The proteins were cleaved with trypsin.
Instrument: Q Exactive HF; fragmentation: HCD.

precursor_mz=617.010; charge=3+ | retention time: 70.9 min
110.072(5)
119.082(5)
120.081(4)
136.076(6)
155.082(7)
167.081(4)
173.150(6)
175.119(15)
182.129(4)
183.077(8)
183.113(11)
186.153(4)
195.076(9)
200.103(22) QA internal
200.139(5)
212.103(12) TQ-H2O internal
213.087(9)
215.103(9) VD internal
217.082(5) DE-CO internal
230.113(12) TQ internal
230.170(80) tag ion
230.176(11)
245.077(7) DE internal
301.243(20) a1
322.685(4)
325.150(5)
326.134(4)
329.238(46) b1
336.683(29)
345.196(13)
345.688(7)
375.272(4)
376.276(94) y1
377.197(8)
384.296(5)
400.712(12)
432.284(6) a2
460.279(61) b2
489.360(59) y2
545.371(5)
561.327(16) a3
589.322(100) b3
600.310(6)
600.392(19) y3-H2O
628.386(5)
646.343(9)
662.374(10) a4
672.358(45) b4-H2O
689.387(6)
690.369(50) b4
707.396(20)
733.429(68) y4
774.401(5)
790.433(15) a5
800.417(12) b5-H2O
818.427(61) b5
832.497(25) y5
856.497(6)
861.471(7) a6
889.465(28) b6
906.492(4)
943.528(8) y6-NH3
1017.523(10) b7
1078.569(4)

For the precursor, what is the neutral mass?
Result 1848.008 Da; calc: (m/z − 1.00728) × 3.

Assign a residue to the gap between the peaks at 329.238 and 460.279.
Spacing 131.041 -> methionine (M), residue mass 131.040.

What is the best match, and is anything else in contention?
[TMT6plex]-VMETQAQVDELK[TMT6plex] - 0.99

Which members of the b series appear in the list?
b1, b2, b3, b4, b5, b6 and b7.

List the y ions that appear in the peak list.
y1, y2, y4 and y5.